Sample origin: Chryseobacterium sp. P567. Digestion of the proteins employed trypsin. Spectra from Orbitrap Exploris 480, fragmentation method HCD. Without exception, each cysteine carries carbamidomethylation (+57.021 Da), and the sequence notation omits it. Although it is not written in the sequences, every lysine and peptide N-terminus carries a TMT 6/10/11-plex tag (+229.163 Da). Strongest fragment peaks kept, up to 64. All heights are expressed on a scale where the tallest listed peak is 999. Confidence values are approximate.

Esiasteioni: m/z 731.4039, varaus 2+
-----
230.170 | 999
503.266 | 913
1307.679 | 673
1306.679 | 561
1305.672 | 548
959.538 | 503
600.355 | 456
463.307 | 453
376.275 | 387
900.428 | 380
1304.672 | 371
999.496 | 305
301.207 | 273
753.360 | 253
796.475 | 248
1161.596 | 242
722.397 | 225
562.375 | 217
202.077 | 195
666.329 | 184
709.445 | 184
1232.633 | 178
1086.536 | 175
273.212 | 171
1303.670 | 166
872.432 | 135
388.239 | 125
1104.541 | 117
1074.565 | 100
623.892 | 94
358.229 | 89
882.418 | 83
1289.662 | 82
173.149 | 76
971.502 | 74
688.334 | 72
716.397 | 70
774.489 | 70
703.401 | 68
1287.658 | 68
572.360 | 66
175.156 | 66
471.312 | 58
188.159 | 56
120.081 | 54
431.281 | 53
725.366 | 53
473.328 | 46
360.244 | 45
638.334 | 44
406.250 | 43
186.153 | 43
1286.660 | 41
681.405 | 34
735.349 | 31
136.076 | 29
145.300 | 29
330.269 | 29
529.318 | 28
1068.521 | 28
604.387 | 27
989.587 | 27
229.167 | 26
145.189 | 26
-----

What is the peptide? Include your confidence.
1. ASDYSFVSK (confident, 99%)

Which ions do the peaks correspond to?
- 230.170: tag ion
- 503.266: b3+
- 959.538: y6+
- 463.307: y2+
- 376.275: y1+
- 900.428: b6+
- 999.496: b7+
- 301.207: b1+
- 753.360: b5+
- 796.475: y5+
- 1161.596: y8+
- 722.397: p-H2O++
- 562.375: y3+
- 666.329: b4+
- 709.445: y4+
- 1086.536: b8+
- 273.212: a1+
- 872.432: a6+
- 388.239: b2+
- 1074.565: y7+
- 882.418: b6-H2O+
- 971.502: a7+
- 120.081: imm. F
- 725.366: a5+
- 360.244: a2+
- 638.334: a4+
- 735.349: b5-H2O+
- 136.076: imm. Y
- 1068.521: b8-H2O+

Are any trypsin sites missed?
None present.

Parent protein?
Uncharacterized protein (EU348_04485, A0A411DJB3, Chryseobacterium indologenes), residues 153 to 161.

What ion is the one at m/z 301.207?
At m/z 301.207: b1+, corresponding to the first residue (A), charge 1+.